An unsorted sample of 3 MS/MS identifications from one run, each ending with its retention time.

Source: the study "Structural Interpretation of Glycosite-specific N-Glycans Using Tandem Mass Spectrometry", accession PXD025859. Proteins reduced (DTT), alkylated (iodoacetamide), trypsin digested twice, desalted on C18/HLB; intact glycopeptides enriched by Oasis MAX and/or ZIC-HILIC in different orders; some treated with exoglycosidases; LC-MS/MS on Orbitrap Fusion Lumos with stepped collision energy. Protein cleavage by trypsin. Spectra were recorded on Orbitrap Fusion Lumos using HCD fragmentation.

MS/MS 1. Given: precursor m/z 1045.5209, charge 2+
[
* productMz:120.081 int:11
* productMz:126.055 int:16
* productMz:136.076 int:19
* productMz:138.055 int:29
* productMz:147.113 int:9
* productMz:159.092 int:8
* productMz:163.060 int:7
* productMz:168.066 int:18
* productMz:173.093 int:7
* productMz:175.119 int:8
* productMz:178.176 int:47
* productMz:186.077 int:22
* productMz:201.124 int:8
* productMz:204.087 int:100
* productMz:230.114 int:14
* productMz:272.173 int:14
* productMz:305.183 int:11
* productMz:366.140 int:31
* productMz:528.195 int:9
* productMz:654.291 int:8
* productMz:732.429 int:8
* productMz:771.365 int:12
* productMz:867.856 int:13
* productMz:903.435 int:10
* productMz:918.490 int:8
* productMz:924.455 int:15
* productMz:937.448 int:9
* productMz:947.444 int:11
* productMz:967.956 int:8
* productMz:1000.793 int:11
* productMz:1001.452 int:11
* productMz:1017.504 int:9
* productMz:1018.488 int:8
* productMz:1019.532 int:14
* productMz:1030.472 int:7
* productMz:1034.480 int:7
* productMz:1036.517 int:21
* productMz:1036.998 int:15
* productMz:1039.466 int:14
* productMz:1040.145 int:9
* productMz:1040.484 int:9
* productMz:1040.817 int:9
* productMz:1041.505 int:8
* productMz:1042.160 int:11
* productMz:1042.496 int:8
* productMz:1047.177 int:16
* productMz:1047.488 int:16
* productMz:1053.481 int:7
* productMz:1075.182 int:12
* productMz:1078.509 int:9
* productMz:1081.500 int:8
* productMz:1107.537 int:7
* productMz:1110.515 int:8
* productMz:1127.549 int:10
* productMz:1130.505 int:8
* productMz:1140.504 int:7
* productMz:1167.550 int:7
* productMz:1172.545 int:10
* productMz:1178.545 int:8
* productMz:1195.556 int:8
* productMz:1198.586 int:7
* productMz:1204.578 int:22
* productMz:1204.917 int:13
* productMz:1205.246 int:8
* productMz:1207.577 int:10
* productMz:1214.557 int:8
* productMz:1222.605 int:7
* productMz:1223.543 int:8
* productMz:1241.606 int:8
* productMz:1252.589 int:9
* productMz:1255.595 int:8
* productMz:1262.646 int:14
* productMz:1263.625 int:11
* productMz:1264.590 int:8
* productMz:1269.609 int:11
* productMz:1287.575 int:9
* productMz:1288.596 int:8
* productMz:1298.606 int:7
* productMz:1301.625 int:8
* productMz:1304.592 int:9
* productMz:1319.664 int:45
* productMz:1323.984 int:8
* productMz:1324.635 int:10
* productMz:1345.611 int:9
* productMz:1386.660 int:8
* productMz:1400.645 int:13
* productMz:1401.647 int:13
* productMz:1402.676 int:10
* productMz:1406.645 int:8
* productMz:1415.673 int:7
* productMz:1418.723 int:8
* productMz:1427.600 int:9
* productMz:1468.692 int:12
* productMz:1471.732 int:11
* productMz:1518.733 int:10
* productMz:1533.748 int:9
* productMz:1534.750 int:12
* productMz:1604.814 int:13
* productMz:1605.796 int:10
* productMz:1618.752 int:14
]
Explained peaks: 147.113 = y1, 159.092 = Imm-W, 305.183 = y3, 654.291 = b6-H2O, 732.429 = y8, 771.365 = b7, 918.490 = y10, 924.455 = y19^2, 1019.532 = y11, 1036.517 = precursor-H2O^2, 1036.998 = precursor-NH3^2, 1053.481 = b10-H2O, 1172.545 = b11, 1262.646 = y13, 1319.664 = y14, 1418.723 = y15, 1533.748 = y16, 1534.750 = y16+i, 1604.814 = y17
Suggested sequence: EIGWADVGGWTGQ(deam)GGSILGTK [probable]
Elution time: 88.3 minutes

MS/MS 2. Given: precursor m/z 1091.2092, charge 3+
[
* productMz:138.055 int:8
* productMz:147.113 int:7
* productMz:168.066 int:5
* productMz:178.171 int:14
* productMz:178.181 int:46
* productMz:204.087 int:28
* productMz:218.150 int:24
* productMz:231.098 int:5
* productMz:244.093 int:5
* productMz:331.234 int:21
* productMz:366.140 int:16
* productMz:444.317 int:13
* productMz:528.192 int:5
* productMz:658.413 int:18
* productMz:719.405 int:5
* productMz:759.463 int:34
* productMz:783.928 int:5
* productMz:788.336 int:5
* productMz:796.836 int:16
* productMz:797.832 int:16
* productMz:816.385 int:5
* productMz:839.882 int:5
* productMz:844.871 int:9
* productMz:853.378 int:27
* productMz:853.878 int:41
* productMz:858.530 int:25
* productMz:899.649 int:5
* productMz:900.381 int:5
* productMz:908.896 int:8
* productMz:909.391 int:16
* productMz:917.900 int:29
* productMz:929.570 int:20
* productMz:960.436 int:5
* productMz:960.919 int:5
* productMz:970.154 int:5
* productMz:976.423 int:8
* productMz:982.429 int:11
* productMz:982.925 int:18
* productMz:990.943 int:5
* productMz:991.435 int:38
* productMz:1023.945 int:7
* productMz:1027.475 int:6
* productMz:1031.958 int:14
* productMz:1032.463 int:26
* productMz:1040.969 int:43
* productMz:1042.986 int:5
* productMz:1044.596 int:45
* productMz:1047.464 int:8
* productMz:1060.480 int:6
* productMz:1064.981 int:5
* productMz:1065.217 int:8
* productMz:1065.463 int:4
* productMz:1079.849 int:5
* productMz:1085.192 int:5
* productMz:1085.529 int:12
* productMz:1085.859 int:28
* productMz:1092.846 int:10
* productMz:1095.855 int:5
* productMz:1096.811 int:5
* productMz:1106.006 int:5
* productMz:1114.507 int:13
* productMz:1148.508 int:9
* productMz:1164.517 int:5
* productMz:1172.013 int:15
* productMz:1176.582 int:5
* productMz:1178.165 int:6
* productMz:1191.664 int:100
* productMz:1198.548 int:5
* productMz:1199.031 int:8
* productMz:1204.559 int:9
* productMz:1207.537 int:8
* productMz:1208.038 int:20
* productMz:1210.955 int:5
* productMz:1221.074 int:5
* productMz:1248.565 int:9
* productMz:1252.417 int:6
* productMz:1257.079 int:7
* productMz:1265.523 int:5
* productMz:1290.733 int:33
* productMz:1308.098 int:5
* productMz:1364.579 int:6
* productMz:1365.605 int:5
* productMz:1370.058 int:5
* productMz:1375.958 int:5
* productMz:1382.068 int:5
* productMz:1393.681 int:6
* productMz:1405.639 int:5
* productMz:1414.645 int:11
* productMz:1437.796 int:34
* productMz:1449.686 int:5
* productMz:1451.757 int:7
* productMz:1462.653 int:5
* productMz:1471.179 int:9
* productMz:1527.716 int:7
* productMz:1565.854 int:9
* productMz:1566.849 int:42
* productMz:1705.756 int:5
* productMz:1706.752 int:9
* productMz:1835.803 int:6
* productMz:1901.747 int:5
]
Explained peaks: 147.113 = y1, 218.150 = y2, 331.234 = y3, 444.317 = y4, 658.413 = y6, 719.405 = y13^2, 759.463 = y7, 783.928 = y14^2, 796.836 = b14^2, 816.385 = b7, 844.871 = b15-NH3^2, 853.378 = b15^2, 853.878 = b15^2+i, 858.530 = y8, 908.896 = b16-H2O^2, 909.391 = b16-NH3^2, 917.900 = b16^2, 929.570 = y9, 976.423 = b8, 982.429 = b17-H2O^2, 982.925 = b17-NH3^2, 991.435 = b17^2, 1031.958 = b18-H2O^2, 1032.463 = b18-NH3^2, 1040.969 = b18^2, 1044.596 = y10, 1047.464 = b9, 1085.192 = precursor-H2O^3, 1085.529 = precursor-NH3^3, 1085.859 = precursor-NH3^3+i, 1114.507 = b19^2, 1148.508 = b10, 1172.013 = b20^2, 1191.664 = y11, 1199.031 = b21-NH3^2, 1207.537 = b21^2, 1208.038 = b21^2+i, 1248.565 = b22-NH3^2, 1257.079 = b22^2, 1290.733 = y12, 1364.579 = b12, 1405.639 = b25-H2O^2, 1414.645 = b25^2, 1437.796 = y13, 1471.179 = b26^2, 1527.716 = b27^2, 1566.849 = y14, 1705.756 = b15, 1706.752 = b15+i
Suggested sequence: EVYSHVTC(cam)ATDTNNIQ(deam)FVFDAVTDVIIAK [secure]
Elution time: 106.6 minutes

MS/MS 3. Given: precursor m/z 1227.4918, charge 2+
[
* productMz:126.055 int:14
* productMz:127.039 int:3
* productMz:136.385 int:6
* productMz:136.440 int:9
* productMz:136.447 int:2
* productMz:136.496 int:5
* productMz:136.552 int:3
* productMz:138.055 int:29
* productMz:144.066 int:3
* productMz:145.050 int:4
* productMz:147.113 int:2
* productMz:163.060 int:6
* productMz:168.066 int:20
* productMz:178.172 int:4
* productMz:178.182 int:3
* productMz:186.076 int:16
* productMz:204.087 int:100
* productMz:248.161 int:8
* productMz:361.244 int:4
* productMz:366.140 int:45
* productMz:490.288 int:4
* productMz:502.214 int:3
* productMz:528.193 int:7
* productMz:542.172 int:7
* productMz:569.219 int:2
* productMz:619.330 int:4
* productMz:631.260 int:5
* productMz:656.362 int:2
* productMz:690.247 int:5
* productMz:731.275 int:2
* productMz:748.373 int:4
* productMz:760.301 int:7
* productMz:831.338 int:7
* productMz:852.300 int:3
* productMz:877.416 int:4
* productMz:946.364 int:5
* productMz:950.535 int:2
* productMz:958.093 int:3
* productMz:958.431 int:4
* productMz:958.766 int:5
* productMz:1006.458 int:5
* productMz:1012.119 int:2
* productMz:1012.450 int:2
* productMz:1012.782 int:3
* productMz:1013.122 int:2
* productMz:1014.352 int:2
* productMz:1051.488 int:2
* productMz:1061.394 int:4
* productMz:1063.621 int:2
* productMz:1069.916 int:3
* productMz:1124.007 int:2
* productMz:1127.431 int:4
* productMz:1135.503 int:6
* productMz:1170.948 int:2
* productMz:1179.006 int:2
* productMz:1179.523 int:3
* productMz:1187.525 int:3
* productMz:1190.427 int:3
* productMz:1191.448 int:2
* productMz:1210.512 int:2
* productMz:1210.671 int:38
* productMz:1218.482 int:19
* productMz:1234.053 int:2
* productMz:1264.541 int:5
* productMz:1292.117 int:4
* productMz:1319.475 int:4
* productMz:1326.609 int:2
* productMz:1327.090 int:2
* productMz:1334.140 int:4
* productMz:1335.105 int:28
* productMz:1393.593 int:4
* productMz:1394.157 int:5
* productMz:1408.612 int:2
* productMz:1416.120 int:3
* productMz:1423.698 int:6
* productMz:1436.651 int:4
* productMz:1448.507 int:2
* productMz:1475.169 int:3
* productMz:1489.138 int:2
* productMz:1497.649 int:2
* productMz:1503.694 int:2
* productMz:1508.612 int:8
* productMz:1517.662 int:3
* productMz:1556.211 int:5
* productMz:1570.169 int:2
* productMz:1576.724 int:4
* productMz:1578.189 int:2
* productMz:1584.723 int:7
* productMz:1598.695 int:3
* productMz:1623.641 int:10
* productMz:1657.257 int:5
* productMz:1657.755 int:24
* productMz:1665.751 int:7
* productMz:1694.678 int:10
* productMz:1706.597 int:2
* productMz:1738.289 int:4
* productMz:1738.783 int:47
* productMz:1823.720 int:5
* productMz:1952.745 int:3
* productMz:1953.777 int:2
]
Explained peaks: 147.113 = y1, 248.161 = y2, 361.244 = y3, 490.288 = y4, 502.214 = b5, 619.330 = y5, 631.260 = b6, 748.373 = y6, 760.301 = b7, 831.338 = b8, 877.416 = y7, 946.364 = b9, 1006.458 = y8, 1061.394 = b10, 1069.916 = y18^2, 1127.431 = y19^2, 1135.503 = y9, 1170.948 = y20^2, 1190.427 = b11, 1218.482 = precursor-H2O^2, 1264.541 = y10, 1319.475 = b12, 1393.593 = y11, 1448.507 = b13, 1508.612 = y12, 1623.641 = y13, 1694.678 = y14, 1706.597 = b15, 1823.720 = y15
Suggested sequence: ISDGQ(deam)EEADDEEEEEEEEITK [probable]
Elution time: 57.7 minutes